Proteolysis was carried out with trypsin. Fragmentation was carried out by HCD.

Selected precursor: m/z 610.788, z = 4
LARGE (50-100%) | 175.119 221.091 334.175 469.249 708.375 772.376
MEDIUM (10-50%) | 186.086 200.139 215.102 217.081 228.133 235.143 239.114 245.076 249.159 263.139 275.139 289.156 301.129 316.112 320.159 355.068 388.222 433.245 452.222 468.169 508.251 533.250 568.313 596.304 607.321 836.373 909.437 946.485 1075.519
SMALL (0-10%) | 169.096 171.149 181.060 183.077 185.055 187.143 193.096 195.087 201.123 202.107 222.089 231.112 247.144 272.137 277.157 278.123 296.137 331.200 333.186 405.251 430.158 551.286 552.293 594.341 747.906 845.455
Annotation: 175.119 is y1 +R, 533.250 is y4 +PM(ox)N, 836.373 is y7 +GM(ox)V, 221.091 is b2 +YG, 334.175 is b3 +L, 596.304 is b5 +YV, 272.137 is y2-17, 469.249 is y4-64, 772.376 is y7-64, 909.437 is y8-64, 193.096 is a2, 568.313 is a5, 278.123 is internal THG-18, 296.137 is internal THG, 316.112 is internal DEA, 430.158 is internal DEAN, 433.245 is internal GLYV
ID: YGLYVVDEANIETHGM(ox)VPM(ox)NR [90%]
PTMs: oxidation on M16 and oxidation on M19
Theoretical neutral mass: 2439.1199 Da
Intensity explained: 41%
Bond coverage: 6 of 20
Residues the ladder does not order: Y1-G2, Y4-V5, V6-H14, G15-V17, P18-N20